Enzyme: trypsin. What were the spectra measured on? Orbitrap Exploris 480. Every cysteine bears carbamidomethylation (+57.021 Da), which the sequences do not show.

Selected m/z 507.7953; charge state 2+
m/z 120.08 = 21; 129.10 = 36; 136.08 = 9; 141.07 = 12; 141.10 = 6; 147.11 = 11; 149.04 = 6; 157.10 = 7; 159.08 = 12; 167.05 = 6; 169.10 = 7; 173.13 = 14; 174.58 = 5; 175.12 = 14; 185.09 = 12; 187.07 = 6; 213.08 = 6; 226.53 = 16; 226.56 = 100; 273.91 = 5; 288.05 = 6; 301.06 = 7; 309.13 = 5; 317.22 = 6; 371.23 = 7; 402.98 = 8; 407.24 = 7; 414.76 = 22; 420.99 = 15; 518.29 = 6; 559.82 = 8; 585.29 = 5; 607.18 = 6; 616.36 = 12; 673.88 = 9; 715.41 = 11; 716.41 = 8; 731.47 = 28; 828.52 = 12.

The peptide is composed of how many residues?
The peptide has 10 residues.

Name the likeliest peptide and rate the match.
  ADPSLTIGLK | 0.99

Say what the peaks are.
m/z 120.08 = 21 none; 129.10 = 36 y1-H2O; 136.08 = 9 none; 141.07 = 12 none; 141.10 = 6 none; 147.11 = 11 y1; 149.04 = 6 none; 157.10 = 7 none; 159.08 = 12 a2; 167.05 = 6 none; 169.10 = 7 none; 173.13 = 14 none; 174.58 = 5 none; 175.12 = 14 none; 185.09 = 12 none; 187.07 = 6 b2; 213.08 = 6 none; 226.53 = 16 none; 226.56 = 100 none; 273.91 = 5 none; 288.05 = 6 none; 301.06 = 7 none; 309.13 = 5 none; 317.22 = 6 y3; 371.23 = 7 none; 402.98 = 8 none; 407.24 = 7 none; 414.76 = 22 y8++; 420.99 = 15 none; 518.29 = 6 none; 559.82 = 8 none; 585.29 = 5 b6; 607.18 = 6 none; 616.36 = 12 none; 673.88 = 9 none; 715.41 = 11 none; 716.41 = 8 none; 731.47 = 28 y7; 828.52 = 12 y8.

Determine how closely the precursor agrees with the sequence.
Error +0.3 ppm vs. calculated m/z 507.7951.

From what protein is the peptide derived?
FMN-linked oxidoreductase (DAEQUDRAFT_728919, A0A165P2E6, Daedalea quercina), residues 179 to 188; the same sequence is also encoded elsewhere (other genes: 1).

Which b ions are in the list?
b2 and b6.

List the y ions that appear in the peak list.
y1, y3, y7 and y8.